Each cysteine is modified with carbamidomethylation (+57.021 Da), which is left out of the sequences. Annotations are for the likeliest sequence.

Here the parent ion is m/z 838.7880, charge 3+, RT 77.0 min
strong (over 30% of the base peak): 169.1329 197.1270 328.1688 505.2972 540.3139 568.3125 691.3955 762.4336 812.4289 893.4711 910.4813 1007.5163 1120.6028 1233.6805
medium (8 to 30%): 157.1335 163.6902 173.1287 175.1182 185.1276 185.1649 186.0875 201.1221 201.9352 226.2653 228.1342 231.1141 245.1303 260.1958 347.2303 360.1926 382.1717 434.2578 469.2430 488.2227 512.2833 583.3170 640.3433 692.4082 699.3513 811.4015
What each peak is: y2 at 260.1958, y3 at 347.2303, y4 at 434.2578, y5 at 505.2972, y7 at 691.3955, y8 at 762.4336, y9 at 893.4711, y10 at 1007.5163, y11 at 1120.6028, y12 at 1233.6805, b4 at 469.2430, a2 at 231.1141, int. LA-CO at 157.1335, int. SI-CO at 173.1287, int. LA at 185.1276, int. AN at 186.0875, int. SI at 201.1221, int. IN at 228.1342, int. IM at 245.1303, int. PIMLAN at 640.3433
Peptide call: [Gln->pyro-Glu]-QFLPIMLANGGGVIINMASVASSIK
Confidence in the match: 0.90
Other contenders: -
Mods: cyclisation to pyroglutamate on the N-terminus; Molecular formula: C113H188N28O32S2; Precursor mass error: +1.4 ppm; Backbone bonds with an ion: 11 of 24; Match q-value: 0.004; Measured neutral mass: 2513.342 Da

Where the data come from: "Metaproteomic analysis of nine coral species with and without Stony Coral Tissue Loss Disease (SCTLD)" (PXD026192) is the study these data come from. Conditions of this sample: organism: Dichocoenia stokesii; material: coral nubbin (tissue with skeleton). Proteins were cut into peptides with trypsin. MS used: Orbitrap Fusion Lumos.